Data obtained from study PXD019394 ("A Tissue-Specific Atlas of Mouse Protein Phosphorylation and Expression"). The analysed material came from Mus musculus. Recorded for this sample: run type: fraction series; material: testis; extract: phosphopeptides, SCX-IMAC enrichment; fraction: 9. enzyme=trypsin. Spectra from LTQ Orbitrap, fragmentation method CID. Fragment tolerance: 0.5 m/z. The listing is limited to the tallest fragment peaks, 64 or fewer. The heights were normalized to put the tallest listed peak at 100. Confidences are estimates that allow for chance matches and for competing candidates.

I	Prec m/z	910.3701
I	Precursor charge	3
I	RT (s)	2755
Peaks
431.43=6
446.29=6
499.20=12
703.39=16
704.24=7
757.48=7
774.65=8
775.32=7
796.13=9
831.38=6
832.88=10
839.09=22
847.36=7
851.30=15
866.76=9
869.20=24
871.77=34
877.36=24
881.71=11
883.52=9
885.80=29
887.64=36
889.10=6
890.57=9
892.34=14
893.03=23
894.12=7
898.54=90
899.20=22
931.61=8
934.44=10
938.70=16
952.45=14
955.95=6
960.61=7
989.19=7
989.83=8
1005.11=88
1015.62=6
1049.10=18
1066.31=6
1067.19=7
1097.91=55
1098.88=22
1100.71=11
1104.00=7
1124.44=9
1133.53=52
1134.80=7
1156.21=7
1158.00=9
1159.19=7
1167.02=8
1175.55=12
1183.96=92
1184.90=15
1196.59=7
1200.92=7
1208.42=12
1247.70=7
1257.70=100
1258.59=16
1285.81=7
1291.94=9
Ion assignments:
m/z 431.43: y7^2+
m/z 446.29: b4-H2O
m/z 703.39: b6-H2O
m/z 774.65: y12^2+
m/z 885.80: b15-H3PO4^2+
m/z 952.45: y15-H2O^2+
m/z 955.95: y16-H3PO4^2+
m/z 1005.11: y16^2+
m/z 1049.10: y17-H3PO4^2+
m/z 1066.31: b9
m/z 1097.91: y17^2+
m/z 1124.44: y18-H2O^2+
m/z 1133.53: y18^2+
m/z 1183.96: y19^2+
m/z 1208.42: y20-H3PO4^2+
m/z 1257.70: y20^2+
m/z 1291.94: b21^2+
Candidate sequences:
  NTFTAWSEEDS[+79.9663]DYEIDDRDVNK - 0.85
  NTFTAWS[+79.9663]EEDSDYEIDDRDVNK - 0.15
The site of the modification is ambiguous.
Mods: phosphorylation on S11
Chemical formula: C112H162N29O49P
Theoretical neutral mass: 2728.0814 Da
Precursor error: +2.6 ppm
Share of listed intensity explained: 45%
Bond coverage: 9 of 21
Organism: Mus musculus
Order not shown by the fragments: N1-T2, S7-E9, S11-I15, D16-N21